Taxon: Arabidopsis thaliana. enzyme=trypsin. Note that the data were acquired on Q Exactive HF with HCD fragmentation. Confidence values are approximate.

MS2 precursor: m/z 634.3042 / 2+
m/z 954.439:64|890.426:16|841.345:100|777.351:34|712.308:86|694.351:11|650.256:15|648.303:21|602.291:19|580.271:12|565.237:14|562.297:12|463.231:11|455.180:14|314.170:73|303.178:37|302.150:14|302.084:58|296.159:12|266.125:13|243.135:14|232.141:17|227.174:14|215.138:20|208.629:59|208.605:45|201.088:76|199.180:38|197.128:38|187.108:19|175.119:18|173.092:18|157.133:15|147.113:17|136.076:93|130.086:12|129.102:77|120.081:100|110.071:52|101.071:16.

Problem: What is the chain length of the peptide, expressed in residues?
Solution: Length: 10 residues.

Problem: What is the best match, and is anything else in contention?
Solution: EALLEFM(+15.99)DQR [very high, 99%]

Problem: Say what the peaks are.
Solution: Imm-Q (101.071) | Imm-F (120.081) | a_2 (173.092) | y_1 (175.119) | LL-CO internal (199.180) | b_2 (201.088) | LE-CO internal (215.138) | LL internal (227.174) | LE internal (243.135) | b_3-H2O (296.159) | y_2 (303.178) | b_3 (314.170) | y_4 (565.237) | y_5 (712.308) | y_6-CH4SO (777.351) | y_6 (841.345) | y_7 (954.439)

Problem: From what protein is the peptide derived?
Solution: (thale cress) hypothetical protein (AT9943_LOCUS19614, A0A7G2FC42), residues 35 to 44; it is shared, with other genes numbering 1.

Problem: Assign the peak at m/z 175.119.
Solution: Identity of m/z 175.119: y_1 - the last residue (R), charge 1+.